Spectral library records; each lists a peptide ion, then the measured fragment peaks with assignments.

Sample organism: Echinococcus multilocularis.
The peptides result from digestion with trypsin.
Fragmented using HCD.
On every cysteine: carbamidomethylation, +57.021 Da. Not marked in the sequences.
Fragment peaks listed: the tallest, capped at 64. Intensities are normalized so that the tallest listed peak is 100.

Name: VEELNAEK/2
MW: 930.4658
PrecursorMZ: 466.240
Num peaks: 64
70.066 40
72.082 99 immonium V
74.061 8
84.045 20 immonium E-H2O
84.081 35 immonium K-NH3
86.097 100 immonium L/I
87.056 7 immonium N
88.040 7
101.072 7
102.056 34 immonium E
104.053 5
110.072 21
112.087 14
115.087 13
116.071 8
120.081 7
129.102 47 y_1-H2O
130.087 10 y_1-NH3
136.076 10
143.082 14
143.118 66
147.113 17 y_1
149.023 4
155.081 5
156.113 5
158.093 15
171.113 39
173.092 13
175.119 75
183.112 5
197.129 7
200.140 6
201.088 20
201.123 41 a_2
229.118 18 b_2
242.151 8
253.166 16
258.144 6 y_2-H2O
276.157 5 y_2
302.669 6
303.178 7
339.166 6
347.193 8 y_3
360.199 10
417.247 20
457.242 7 prec-H2O++
461.235 6 y_4
488.294 5
489.240 11
503.258 5
514.262 26
532.273 6
560.278 27
574.324 9 y_5
627.344 8
661.316 11
685.353 5 y_6-H2O
689.318 12
703.362 16 y_6
728.397 6
756.392 10
760.358 17
800.391 4
832.408 10 y_7
Conf.: near certain

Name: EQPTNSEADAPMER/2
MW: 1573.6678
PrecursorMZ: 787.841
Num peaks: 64
129.066 42
129.102 7
147.077 17
171.113 23 int. PT-CO
175.119 26 y_1
181.096 11 int. PT-H2O
195.076 3
199.107 20 int. PT
202.082 4 int. NS
206.333 3
212.103 6
216.098 5 int. TN
223.071 9
240.098 33 b_2-H2O
241.081 14 b_2-NH3
258.108 24 b_2
269.124 3
285.155 4
295.140 16 int. PTN-H2O
302.656 13
313.151 22 int. PTN
357.246 3
372.189 3
382.171 5
400.182 10 int. PTNS
435.203 5 y_3
494.204 4
511.215 6
512.201 3
515.230 7 y_4-NH3
529.225 10 int. PTNSE
532.255 50 y_4
583.237 3
586.263 4 y_5-NH3
600.261 3 int. PTNSEA
603.179 3
603.292 100 y_5
603.407 4
650.286 6 y_12-H2O++
650.779 10 y_12-NH3++
659.291 31 y_12++
697.284 4
698.268 3
714.315 4 y_13-H2O++
715.285 7
718.318 26 y_6
770.440 3
887.491 3
900.378 4
918.400 28 y_8
987.426 5 y_9-H2O
1005.429 39 y_9
1101.454 4 y_10-H2O
1102.449 9 y_10-NH3
1119.471 38 y_10
1202.484 3
1203.484 3
1213.471 3
1220.525 18 y_11
1221.511 8
1230.489 6
1300.542 6 y_12-NH3
1317.575 60 y_12
1319.548 3
Conf.: near certain

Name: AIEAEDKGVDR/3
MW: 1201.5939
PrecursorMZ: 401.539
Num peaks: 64
84.045 7 immonium E-H2O
84.081 26 immonium K-NH3
86.097 100 immonium L/I
102.055 17 immonium E
110.072 8
112.087 3 immonium R-NH3
120.081 5
129.102 55
130.050 3
130.086 6
136.076 7
147.113 7
155.081 13
157.133 86 a_2
158.092 3 y_1-NH3
159.113 3
173.092 18 int. EA-CO
175.119 33 y_1
183.077 9 int. EA-H2O
185.129 12 b_2
201.086 12 int. EA
215.988 4
216.013 11
226.119 10
227.101 2
229.640 3
230.077 5
244.129 5 int. DK
244.662 3
245.077 2 int. ED
253.167 4
257.198 2
270.192 3
273.121 4 y_2-NH3
275.207 6
277.176 3
286.181 4
287.669 8 y_5++
290.147 5 y_2
302.644 7
302.679 2
312.118 2
332.194 2
337.151 4
345.182 11 y_6++
357.224 3
374.277 3
389.212 3 y_3
409.701 3 y_7++
445.222 15 y_8++
446.235 47 y_4
458.274 8
486.267 31
491.732 3
500.737 28 y_9-H2O++
509.743 11 y_9++
574.332 18 y_5
586.322 3
599.350 3
603.344 5
689.357 15 y_6
714.376 5
818.400 8 y_7
889.443 3 y_8
Conf.: near certain

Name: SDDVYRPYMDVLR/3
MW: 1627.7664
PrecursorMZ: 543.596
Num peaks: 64
115.050 24
120.081 100
129.102 49
130.065 8
130.087 13
131.082 8
136.076 56 immonium Y
147.113 15
157.061 77
157.134 35
158.093 12 y_1-NH3
175.072 43 a_2
175.087 12
175.119 75 y_1
185.129 13
187.108 22
199.180 10
203.066 50 b_2
207.113 20
212.103 13
226.118 16
227.176 7
233.129 8
235.108 73
243.146 10
244.166 14
260.197 11
263.104 18
271.177 10 y_2-NH3
288.205 8 y_2
302.622 11
302.665 28
303.145 25
318.093 39 b_3
320.171 13
353.149 7
375.166 9
379.211 12
387.271 49 y_3
406.207 9
466.235 29
467.245 14
470.335 18
502.299 16 y_4
513.264 9
525.282 11 y_8++
534.266 9 int. DVYR
606.813 53 y_9++
613.315 14
614.309 9
618.326 15
656.344 31 y_10++
689.360 11
700.337 23
701.349 12
713.860 52 y_11++
771.365 10
797.444 12
826.349 19
893.457 53 y_7
925.419 11
1040.446 22
1041.435 9
1168.608 7
Conf.: near certain

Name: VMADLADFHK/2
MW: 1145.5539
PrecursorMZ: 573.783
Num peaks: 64
84.045 10
84.081 26 immonium K-NH3
86.097 83 immonium L/I
101.071 8
102.056 10
104.053 21 immonium M
110.072 40 immonium H
110.097 7
120.081 24 immonium F
129.066 5
129.103 34 y_1-H2O
130.086 11 y_1-NH3
133.043 10
136.076 16
143.118 5
147.113 16 y_1
155.118 100
156.077 6
165.103 7
173.128 8
175.090 8 int. MA-CO
175.119 9
187.144 5
197.128 6
199.180 7
201.123 16
203.085 5 int. MA
203.121 93 a_2
215.138 9
216.097 4
226.154 4
227.175 5
231.116 29 b_2
235.119 5
240.134 5
243.133 6
244.165 8
258.144 6
266.160 15 y_2-H2O
284.172 24 y_2
285.134 11 int. FH
300.155 7 y_5-H2O++
302.627 6
302.670 7
303.144 5
318.110 9 int. MAD
333.213 4
431.241 19 y_3
471.201 5 int. ADFH
546.270 9 y_4
578.318 4
590.311 5
617.306 16 y_5
677.378 6
699.310 4
721.357 6
730.387 13 y_6
731.404 7
742.346 6
770.341 8
776.450 5
845.412 12 y_7
916.453 33 y_8
1047.485 5 y_9
Conf.: near certain